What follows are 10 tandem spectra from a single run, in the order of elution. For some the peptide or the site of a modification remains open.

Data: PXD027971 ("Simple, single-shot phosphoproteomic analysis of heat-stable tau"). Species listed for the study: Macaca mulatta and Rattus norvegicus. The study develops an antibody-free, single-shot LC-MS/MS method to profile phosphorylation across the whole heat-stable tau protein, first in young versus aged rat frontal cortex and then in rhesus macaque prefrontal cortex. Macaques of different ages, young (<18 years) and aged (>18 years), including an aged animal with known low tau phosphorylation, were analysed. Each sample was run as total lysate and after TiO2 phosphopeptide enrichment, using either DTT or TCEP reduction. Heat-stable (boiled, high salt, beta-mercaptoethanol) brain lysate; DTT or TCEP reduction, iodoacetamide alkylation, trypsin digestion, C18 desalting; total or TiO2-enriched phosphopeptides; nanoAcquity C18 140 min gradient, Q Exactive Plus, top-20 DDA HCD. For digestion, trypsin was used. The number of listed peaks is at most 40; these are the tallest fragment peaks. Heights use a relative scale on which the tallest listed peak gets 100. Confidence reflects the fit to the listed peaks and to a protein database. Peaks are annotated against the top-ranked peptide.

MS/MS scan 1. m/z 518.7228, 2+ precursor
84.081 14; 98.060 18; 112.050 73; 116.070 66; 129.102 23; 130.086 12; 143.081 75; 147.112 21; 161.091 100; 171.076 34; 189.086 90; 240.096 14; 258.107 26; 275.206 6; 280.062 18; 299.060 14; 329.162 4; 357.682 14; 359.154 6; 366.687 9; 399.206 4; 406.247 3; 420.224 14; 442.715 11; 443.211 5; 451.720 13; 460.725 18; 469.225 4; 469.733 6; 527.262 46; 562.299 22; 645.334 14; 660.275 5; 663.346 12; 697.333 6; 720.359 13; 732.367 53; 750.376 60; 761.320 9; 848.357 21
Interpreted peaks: 147.11 y1 +K; 275.21 y2 +K; 406.25 y3 +M; 660.28 y5 +SS(ph); 761.32 y6 +T; 848.36 y7 +S; 189.09 b2 +ST; 129.10 y1-H2O; 130.09 y1-NH3; 562.30 y5-H3PO4; 663.35 y6-H3PO4; 750.38 y7-H3PO4; 171.08 b2-H2O; 258.11 b3-H2O; 359.15 b4-H2O; 161.09 a2; 469.73 precursor-H3PO4^2; 84.08 K-NH3 immonium
Ranking:
  STSTSS(ph)MKK (0.55)
  STSTS(ph)SMKK (0.40)

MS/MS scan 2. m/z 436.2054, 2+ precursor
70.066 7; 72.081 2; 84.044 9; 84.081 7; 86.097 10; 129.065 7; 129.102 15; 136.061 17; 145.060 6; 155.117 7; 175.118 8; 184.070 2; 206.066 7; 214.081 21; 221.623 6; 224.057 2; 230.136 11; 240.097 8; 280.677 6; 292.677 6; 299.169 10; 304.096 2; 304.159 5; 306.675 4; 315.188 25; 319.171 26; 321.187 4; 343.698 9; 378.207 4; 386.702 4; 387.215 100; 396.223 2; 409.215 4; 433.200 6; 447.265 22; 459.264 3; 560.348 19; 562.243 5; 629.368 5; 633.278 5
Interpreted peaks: 175.12 y1 +R; 319.17 y3 +GS; 447.27 y4 +K; 560.35 y5 +I; 280.68 y5^2; 145.06 b2 +SG; 629.37 y6-H3PO4; 315.19 y6-H3PO4^2; 343.70 y7-H3PO4^2; 214.08 b3-H3PO4; 387.22 precursor-H3PO4^2; 84.08 K-NH3 immonium; 86.10 L/I immonium
Ranking:
  SGS(ph)IKGSR (0.99)
Precursor mass error: +0.2 ppm

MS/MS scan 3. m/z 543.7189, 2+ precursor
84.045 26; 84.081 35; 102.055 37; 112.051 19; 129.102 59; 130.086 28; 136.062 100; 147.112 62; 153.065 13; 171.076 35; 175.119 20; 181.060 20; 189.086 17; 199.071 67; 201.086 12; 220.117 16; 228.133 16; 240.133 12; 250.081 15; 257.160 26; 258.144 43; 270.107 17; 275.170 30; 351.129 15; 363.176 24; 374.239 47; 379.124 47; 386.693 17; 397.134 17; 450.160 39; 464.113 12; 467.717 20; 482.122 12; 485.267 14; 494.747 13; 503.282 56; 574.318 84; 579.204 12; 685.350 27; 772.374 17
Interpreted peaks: 147.11 y1 +K; 275.17 y2 +Q; 374.24 y3 +V; 503.28 y4 +E; 574.32 y5 +A; 129.10 y1-H2O; 130.09 y1-NH3; 257.16 y2-H2O; 258.14 y2-NH3; 485.27 y4-H2O; 685.35 y6-H2O; 386.69 y7-H3PO4^2; 199.07 b2-H2O; 102.06 a1; 189.09 a2; 201.09 internal EA; 228.13 internal VQ; 84.05 E-H2O immonium; 84.08 K-NH3 immonium
Ranking:
  ESS(ph)EAEVQK (0.85)
  ES(ph)SEAEVQK (0.15)
Precursor mass error: -4.2 ppm

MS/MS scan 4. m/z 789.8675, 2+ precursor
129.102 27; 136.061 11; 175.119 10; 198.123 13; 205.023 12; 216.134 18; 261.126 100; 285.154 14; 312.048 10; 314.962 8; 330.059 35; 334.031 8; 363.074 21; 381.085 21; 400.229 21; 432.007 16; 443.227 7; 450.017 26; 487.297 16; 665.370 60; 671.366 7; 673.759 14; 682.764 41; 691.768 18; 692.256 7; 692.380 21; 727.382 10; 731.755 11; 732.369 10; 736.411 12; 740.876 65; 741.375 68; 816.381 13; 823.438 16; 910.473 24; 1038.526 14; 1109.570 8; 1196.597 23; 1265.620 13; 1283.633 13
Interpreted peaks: 175.12 y1 +R; 400.23 y4 +PGA; 665.37 y7 +PPA; 736.41 y8 +A; 823.44 y9 +S; 910.47 y10 +S; 1038.53 y11 +Q; 1109.57 y12 +A; 1196.60 y13 +S; 1283.63 y14 +S; 1265.62 y14-H2O; 198.12 b2-H3PO4; 285.15 b3-H3PO4; 443.23 b5-H3PO4; 816.38 b9-H3PO4; 740.88 precursor-H3PO4^2; 741.38 precursor-H3PO4^2 M+1
Ranking:
  S(ph)KSSAQSSAPPAPGAR (0.60)
  SKS(ph)SAQSSAPPAPGAR (0.35)

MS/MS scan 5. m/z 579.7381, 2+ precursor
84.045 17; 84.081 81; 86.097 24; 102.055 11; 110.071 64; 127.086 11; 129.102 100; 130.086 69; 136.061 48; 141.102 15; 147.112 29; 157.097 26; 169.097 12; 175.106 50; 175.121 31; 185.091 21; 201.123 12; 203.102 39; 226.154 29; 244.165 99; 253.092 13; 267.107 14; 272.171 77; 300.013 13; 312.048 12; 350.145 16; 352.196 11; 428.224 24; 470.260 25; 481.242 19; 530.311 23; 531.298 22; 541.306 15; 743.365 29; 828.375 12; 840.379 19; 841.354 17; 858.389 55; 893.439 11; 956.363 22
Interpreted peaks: 175.12 y1 +R; 272.17 y2 +P; 841.35 y7; 956.36 y8 +D; 203.10 b2 +TT; 428.22 y4-H3PO4; 541.31 y5-H3PO4; 743.37 y7-H3PO4; 858.39 y8-H3PO4; 185.09 b2-H2O; 175.11 a2; 86.10 L/I immonium
Ranking:
  TTDSDLSS(ph)PR (0.85)
  TTDSDLS(ph)SPR (0.15)
Precursor mass error: +1.3 ppm

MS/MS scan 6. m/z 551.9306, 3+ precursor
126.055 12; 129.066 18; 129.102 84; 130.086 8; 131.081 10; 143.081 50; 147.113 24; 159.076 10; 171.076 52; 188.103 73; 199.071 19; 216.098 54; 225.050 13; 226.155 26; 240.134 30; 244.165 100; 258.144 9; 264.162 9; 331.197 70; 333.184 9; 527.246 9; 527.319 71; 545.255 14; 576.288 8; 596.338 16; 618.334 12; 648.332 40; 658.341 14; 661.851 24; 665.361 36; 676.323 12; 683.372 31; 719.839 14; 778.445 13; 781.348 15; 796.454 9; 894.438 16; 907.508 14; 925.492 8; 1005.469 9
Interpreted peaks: 147.11 y1 +K; 244.17 y2 +P; 331.20 y3 +S; 527.32 y5 +PV; 264.16 y5^2; 781.35 y7 +SS(ph); 894.44 y8 +L; 576.29 y10^2 +KE; 676.32 y12^2 +AE; 719.84 y13^2 +S; 216.10 b2 +NT; 129.10 y1-H2O; 130.09 y1-NH3; 226.16 y2-H2O; 596.34 y6-H3PO4; 683.37 y7-H3PO4; 796.45 y8-H3PO4; 925.49 y9-H3PO4; 1005.47 y9-H2O; 199.07 b2-NH3; 188.10 a2; 131.08 internal SA-CO; 159.08 internal SA; 240.13 internal EK-H2O; 258.14 internal EK
Ranking:
  NTSAEKELSS(ph)PVSPK (0.90)
  NTSAEKELS(ph)SPVSPK (0.10)
Precursor mass error: +2.5 ppm

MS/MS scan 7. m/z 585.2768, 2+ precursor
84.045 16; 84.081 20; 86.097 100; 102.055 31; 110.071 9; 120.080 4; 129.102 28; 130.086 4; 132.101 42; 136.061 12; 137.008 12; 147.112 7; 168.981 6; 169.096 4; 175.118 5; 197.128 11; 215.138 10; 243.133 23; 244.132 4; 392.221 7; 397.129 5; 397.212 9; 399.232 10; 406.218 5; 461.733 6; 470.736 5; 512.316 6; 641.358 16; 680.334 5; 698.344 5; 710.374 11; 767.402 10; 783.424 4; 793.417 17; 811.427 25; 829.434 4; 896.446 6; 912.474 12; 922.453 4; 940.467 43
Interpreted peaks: 132.10 y1 +I; 243.13 b2 +LE; 399.23 b3 +R; 512.32 b4 +I; 641.36 b5 +E; 829.43 y7-H3PO4; 710.37 b6-H3PO4; 811.43 b7-H3PO4; 406.22 b7-H3PO4^2; 940.47 b8-H3PO4; 470.74 b8-H3PO4^2; 215.14 a2; 84.05 E-H2O immonium; 86.10 L/I immonium; 102.06 E immonium
Ranking:
  LERIES(ph)TEI (0.75)
  LERIEST(ph)EI (0.20)

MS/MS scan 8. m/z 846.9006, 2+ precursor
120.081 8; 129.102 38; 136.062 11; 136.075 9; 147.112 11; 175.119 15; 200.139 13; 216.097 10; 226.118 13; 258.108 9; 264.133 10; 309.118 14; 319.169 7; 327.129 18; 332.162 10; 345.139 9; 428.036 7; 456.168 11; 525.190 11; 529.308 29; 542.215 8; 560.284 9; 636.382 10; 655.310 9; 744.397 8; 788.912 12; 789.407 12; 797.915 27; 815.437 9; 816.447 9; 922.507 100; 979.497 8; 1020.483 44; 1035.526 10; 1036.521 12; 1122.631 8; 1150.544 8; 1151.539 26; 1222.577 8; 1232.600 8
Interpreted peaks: 175.12 y1 +R; 319.17 y3 +SG; 529.31 y5 +PL; 1020.48 y10; 216.10 b2 +QS; 922.51 y10-H3PO4; 1122.63 y12-H3PO4; 327.13 b3-NH3; 456.17 b4-NH3; 542.22 b5-H2O; 655.31 b6-H2O; 797.92 precursor-H3PO4^2; 226.12 internal PGA; 258.11 internal QE; 345.14 internal SQE
Ranking:
  QSQESLPGAVS(ph)PLSGR (0.90)
Precursor mass error: -0.8 ppm

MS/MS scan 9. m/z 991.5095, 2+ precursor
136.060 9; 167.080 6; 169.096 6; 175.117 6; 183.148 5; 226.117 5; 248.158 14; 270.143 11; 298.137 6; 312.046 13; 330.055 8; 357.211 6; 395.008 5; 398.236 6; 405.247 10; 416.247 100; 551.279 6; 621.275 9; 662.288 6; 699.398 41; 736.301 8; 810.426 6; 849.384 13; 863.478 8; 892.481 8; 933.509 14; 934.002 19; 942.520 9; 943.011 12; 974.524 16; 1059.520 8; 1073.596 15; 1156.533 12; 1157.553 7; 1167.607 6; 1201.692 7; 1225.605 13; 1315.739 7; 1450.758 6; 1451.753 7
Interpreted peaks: 248.16 y2 +TK; 416.25 y4 +PA; 699.40 y7 +PSV; 974.52 y9 +FQ; 1073.60 y10 +V; 1201.69 y11 +K; 1315.74 y12 +N; 398.24 y4-H2O; 810.43 y8-NH3; 863.48 y16-H3PO4^2; 942.52 precursor-H3PO4^2; 169.10 internal PA; 226.12 internal QP; 270.14 internal PAT
Ranking:
  ASS(ph)LDLNKVFQPSVPATK (0.75)
  AS(ph)SLDLNKVFQPSVPATK (0.10)

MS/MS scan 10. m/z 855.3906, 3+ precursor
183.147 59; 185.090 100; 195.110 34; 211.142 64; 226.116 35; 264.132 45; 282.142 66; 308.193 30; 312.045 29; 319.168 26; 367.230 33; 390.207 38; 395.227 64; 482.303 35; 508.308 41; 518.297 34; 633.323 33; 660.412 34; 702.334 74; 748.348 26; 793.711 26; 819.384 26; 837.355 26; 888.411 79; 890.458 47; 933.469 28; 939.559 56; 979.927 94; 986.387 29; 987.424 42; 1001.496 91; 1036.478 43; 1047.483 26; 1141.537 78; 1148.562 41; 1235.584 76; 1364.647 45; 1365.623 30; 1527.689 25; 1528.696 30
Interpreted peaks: 319.17 y3 +SGR; 390.21 y4 +A; 518.30 y5 +K; 633.32 y6 +D; 748.35 y7 +D; 819.38 y8 +A; 986.39 y9 +S(ph); 185.09 b2 +SP; 282.14 b3 +P; 395.23 b4 +L; 508.31 b5 +I; 888.41 y9-H3PO4; 1001.50 y10-H3PO4; 1148.56 y11-H3PO4; 1235.58 y12-H3PO4; 1364.65 y13-H3PO4; 1527.69 y14-H3PO4; 979.93 y19-H3PO4^2; 1036.48 y20-H3PO4^2; 1141.54 y22-H3PO4^2; 264.13 b3-H2O; 367.23 a4; 183.15 internal PL-CO; 195.11 internal PP; 211.14 internal PL; 308.19 internal PPL; 1528.70 y14-H3PO4 M+1
Ranking:
  SPPLIGSESAYESFLS(ph)ADDKASGR (0.99)
Precursor mass error: +0.8 ppm